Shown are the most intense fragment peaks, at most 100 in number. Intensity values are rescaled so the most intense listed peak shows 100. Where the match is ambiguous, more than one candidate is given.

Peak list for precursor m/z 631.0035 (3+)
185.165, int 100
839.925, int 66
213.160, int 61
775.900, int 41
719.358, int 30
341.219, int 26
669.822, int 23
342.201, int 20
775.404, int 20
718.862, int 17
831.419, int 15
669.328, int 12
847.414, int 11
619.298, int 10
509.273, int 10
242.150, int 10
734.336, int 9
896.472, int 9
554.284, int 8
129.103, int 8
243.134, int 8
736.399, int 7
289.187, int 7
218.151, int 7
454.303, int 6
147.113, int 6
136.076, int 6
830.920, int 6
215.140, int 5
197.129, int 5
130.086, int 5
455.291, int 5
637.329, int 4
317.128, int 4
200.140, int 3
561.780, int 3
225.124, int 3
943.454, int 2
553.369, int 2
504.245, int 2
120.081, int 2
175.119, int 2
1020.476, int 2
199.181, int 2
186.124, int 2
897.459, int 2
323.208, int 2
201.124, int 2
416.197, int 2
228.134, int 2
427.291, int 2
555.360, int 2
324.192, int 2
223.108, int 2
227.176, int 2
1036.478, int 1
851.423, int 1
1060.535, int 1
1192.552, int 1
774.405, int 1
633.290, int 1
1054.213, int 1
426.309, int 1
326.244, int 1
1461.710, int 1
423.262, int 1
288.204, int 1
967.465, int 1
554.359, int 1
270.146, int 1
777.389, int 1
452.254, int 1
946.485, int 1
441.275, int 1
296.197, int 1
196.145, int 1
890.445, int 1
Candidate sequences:
* VLQIVTN[Deamidated]RDDVQGYAAK (95%)
Error: +2.1 ppm | Bonds covered: 15 of 16 | Source protein: AP-2 complex subunit alpha-1 (AP2A1, O95782) | Observed mass: 1889.989 Da | Residues the ladder does not order: R8-D9
Explained peaks: 147.113 y1 | 218.151 y2 | 289.187 y3 | 452.254 y4 | 509.273 y5 | 637.329 y6 | 736.399 y7 | 851.423 y8 | 561.780 y10++ | 619.298 y11++ | 669.822 y12++ | 719.358 y13++ | 775.900 y14++ | 839.925 y15++ | 896.472 y16++ | 213.160 b2 | 341.219 b3 | 454.303 b4 | 553.369 b5 | 129.103 y1-H2O | 130.086 y1-NH3 | 200.140 y2-H2O | 201.124 y2-NH3 | 830.920 y15-H2O++ | 831.419 y15-NH3++ | 323.208 b3-H2O | 324.192 b3-NH3 | 185.165 a2 | 426.309 a4 | 228.134 internal VQ | 242.150 internal LQ | 136.076 immonium Y

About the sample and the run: Organism of origin: Homo sapiens. Proteolysis: trypsin. The data were collected using HCD fragmentation.